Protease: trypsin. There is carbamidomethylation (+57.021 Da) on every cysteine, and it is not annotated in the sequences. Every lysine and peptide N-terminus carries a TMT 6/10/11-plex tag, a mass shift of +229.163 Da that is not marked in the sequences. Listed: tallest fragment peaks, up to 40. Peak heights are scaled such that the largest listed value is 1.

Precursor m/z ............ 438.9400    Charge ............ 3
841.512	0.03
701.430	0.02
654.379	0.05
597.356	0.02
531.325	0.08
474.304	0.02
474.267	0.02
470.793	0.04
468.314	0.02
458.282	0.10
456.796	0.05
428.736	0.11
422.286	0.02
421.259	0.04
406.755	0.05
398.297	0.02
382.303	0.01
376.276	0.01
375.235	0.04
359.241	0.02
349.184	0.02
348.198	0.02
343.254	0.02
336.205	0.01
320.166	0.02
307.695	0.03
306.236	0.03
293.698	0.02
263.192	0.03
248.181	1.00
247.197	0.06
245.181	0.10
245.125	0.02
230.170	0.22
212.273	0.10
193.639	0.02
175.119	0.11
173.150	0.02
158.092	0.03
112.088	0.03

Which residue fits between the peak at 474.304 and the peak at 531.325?
A gap of 57.021 fits glycine (G), residue mass 57.021.

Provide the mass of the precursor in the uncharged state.
In daltons, 1313.798, from (m/z − 1.00728) × 3.

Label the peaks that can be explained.
175.119,y(1) +R
375.235,y(3) +IS
474.304,y(4) +V
531.325,y(5) +G
701.430,y(7) +GI
193.639,b(1)++ +R
307.695,b(3)++ +VE
336.205,b(4)++ +G
841.512,b(6) +IG
421.259,b(6)++
470.793,b(7)++ +V
158.092,y(1)-NH3
245.125,y(2)-NH3
468.314,b(2)-NH3
597.356,b(3)-NH3
654.379,b(4)-NH3
112.088,Imm-R-NH3
230.170,intact tag

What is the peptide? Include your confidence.
RVEGIGVISR
Assignment confidence: 99%

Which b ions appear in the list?
b1, b3, b4, b6 and b7.